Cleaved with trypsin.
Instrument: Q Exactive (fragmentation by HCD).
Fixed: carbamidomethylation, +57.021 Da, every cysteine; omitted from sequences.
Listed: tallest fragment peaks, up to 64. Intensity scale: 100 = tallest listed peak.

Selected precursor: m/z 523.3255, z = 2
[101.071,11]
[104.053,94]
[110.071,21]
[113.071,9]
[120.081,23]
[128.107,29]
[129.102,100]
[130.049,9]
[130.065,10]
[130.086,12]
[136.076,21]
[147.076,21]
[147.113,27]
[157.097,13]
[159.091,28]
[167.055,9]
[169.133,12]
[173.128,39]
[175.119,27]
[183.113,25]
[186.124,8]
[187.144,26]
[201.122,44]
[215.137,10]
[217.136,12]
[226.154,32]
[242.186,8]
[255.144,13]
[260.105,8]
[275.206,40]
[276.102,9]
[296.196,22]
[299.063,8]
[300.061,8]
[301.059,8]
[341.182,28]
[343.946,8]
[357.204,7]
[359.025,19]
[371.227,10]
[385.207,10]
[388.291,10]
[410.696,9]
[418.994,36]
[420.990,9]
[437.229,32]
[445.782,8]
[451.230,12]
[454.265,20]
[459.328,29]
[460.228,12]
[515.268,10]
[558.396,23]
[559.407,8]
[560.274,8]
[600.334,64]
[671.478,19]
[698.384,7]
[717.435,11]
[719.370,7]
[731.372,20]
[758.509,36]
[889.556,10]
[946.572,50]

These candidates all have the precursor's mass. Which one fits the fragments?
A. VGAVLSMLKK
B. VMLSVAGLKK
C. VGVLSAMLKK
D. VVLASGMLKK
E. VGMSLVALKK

VGMSLVALKK, option E. The number of matched b and y ions is 6 for A, 4 for B, 6 for C, 4 for D and 10 for E.

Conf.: high, 99%
Fragment matches: y1 at 147.113 | y2 at 275.206 | y3 at 388.291 | y4 at 459.328 | y5 at 558.396 | y6 at 671.478 | y7 at 758.509 | y8 at 889.556 | y9 at 946.572 | b2 at 157.097 | y1-NH3 at 130.086 | a2 at 129.102 | int GMS at 276.102 | int SLVA at 371.227 | imm M at 104.053